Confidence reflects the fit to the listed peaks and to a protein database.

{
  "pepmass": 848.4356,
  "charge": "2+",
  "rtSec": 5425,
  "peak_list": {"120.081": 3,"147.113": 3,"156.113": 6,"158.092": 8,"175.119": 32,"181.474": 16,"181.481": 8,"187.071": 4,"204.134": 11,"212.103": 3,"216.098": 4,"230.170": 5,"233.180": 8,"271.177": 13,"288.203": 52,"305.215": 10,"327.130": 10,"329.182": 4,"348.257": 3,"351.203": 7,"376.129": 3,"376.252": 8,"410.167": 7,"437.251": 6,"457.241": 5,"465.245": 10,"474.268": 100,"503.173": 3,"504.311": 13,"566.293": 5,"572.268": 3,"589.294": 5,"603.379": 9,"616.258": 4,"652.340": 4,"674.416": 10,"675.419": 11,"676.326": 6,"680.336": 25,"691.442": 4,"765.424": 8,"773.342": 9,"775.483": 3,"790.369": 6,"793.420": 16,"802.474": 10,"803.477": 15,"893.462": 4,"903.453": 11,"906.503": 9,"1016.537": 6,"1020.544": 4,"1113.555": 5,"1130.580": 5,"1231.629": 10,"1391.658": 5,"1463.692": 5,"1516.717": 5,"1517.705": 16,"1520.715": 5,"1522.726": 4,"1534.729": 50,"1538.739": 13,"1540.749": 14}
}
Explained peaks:
175.119	y1 +R
288.203	y2 +L
474.268	y4 +GE
589.294	y5 +N(deam)
676.326	y6 +S
790.369	y7 +N
903.453	y8 +L
1016.537	y9 +I
1130.580	y10 +N
1231.629	y11 +T
465.245	b1 +(tmtpro)-C(cam)
566.293	b2 +T
680.336	b3 +N
793.420	b4 +I
906.503	b5 +L
1020.544	b6 +N
158.092	y1-17
271.177	y2-17
457.241	y4-17
572.268	y5-17
773.342	y7-17
1113.555	y10-17
437.251	a1
652.340	a3
765.424	a4
187.071	int(GE)
216.098	int(TN)
329.182	int(TNI)
305.215	intact tag
Putative peptide: (tmtpro)-C(cam)TNILNSN(deam)GELR
Est. probability: 0.99
Mods: a TMTpro tag on the N-terminus, carbamidomethylation on C1 and deamidation on N8
Formula: C63[13C]7H119N19[15N]2O25S
Monoisotopic mass: 1694.8582 Da
Share of listed intensity explained: 56%
Bond coverage: 10 of 11
Measured neutral mass: 1694.857 Da
Residues the ladder does not order: G9-E10

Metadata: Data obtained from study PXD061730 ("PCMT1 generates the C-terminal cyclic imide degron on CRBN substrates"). The study's record names Homo sapiens and Mus musculus. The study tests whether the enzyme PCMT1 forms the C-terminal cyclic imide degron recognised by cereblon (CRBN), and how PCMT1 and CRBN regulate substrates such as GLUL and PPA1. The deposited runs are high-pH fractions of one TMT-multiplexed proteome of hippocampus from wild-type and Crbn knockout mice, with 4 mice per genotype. The sample: run type: fraction series; material: hippocampus; tmt channels: wild type and Crbn knockout mice (4 each); fraction: 7. Proteolytic enzyme: trypsin. Fragmentation by HCD; spectra measured on Orbitrap Eclipse.